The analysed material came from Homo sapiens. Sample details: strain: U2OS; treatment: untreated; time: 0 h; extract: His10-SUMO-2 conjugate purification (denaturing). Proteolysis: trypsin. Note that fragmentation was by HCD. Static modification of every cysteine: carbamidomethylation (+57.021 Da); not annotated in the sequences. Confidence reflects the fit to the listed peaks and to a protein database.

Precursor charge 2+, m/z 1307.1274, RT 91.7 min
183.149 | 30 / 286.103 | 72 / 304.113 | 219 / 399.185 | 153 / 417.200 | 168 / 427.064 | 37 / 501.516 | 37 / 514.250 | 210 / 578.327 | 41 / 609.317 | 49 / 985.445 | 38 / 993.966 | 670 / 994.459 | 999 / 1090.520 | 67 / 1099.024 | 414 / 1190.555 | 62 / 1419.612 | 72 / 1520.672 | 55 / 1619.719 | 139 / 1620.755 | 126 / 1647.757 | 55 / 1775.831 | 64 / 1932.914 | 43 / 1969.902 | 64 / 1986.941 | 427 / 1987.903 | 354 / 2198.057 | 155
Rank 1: SDTIPIPNGVVTNN(+0.98)SGYITNGYMGK, probability 40% or SDTIPIPNGVVTN(+0.98)NSGYITNGYMGK, probability 30% or SDTIPIPNGVVTNNSGYITN(+0.98)GYMGK, probability 15%
The doubt is over which residue is modified.
Protein's organism: Homo sapiens | Observed mass: 2612.240 Da
Annotation, assuming the first: [(286.103, "b3-H2O+"), (304.113, "b3+"), (399.185, "b4-H2O+"), (417.200, "b4+"), (514.250, "b5+"), (578.327, "int. PIPNGV"), (609.317, "b6-H2O+"), (985.445, "y19-NH3++"), (993.966, "y19++"), (994.459, "y19++ iso1"), (1090.520, "y21-NH3++"), (1099.024, "y21++"), (1190.555, "y11+"), (1419.612, "y13+"), (1520.672, "y14+"), (1619.719, "y15+"), (1775.831, "y17+"), (1969.902, "y19-NH3+"), (1986.941, "y19+")]